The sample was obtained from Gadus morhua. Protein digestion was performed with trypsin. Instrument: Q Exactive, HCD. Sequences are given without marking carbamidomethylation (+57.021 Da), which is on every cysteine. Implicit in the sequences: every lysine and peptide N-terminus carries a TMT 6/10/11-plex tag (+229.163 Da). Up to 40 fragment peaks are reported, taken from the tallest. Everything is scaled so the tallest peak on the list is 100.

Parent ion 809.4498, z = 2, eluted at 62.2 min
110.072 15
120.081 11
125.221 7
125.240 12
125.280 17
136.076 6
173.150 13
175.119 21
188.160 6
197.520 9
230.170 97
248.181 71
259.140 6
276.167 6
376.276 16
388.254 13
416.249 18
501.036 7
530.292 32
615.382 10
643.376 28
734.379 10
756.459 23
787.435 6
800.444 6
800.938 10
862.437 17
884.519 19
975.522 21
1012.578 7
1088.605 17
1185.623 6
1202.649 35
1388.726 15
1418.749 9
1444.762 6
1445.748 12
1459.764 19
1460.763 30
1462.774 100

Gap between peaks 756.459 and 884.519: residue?
The gap amounts to 128.060; the matching residue is glutamine (Q) at residue mass 128.059.

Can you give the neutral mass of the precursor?
Result 1616.885 Da; calc: (m/z − 1.00728) × 2.

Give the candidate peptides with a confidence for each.
WNLLQQQTTTR, high, 99%

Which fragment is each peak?
175.119 -> y1 | 276.167 -> y2 | 734.379 -> y6 | 862.437 -> y7 | 975.522 -> y8 | 1088.605 -> y9 | 1202.649 -> y10 | 416.249 -> b1 | 530.292 -> b2 | 643.376 -> b3 | 756.459 -> b4 | 884.519 -> b5 | 1012.578 -> b6 | 259.140 -> y2-NH3 | 1185.623 -> y10-NH3 | 388.254 -> a1 | 615.382 -> a3 | 800.444 -> prec-H2O^2 | 800.938 -> prec-NH3^2 | 230.170 -> whole tag